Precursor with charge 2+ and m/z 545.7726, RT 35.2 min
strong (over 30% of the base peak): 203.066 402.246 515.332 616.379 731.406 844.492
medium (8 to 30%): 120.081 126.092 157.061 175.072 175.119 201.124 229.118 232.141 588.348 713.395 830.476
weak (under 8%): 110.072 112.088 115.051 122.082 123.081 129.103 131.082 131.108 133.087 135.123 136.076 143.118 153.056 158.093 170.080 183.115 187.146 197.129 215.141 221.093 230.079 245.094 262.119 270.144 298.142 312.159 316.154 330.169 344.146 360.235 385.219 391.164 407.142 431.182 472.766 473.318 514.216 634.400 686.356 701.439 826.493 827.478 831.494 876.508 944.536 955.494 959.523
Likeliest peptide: SDLDTLK[Malonyl]GR
Reliability: 0.98
Could also be: none close
Theoretical neutral mass: 1089.5302 Da; Mass error: +0.4 ppm; Protein: Triokinase/FMN cyclase (Tkfc, Q8VC30); Residues: 40-48; Taxon: Mus musculus; Observed mass: 1089.531 Da; Residues whose order the peaks leave open: S1-D2, T5-K7
Labelled peaks: 203.066 (b2); 232.141 (y2); 175.072 (a2); 175.119 (y1); 431.182 (b4); 316.154 (b3); 298.142 (b3-H2O); 112.088 (imm(R-NH3)); 514.216 (b5-H2O); 158.093 (y1-NH3)

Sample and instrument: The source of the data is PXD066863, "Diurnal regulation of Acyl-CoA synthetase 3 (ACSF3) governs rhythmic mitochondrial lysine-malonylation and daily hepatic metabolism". Taxonomy: Mus musculus. Conditions of this sample: material: liver; genotype: Acsf3 knockdown (sh-Acsf3); time: 21 hour; extract: anti-malonyl-lysine antibody enrichment; spike-in: heavy SILAC liver reference mix. Protease used: trypsin. Peptides were fragmented with HCD and the spectra were recorded on Orbitrap Exploris 480.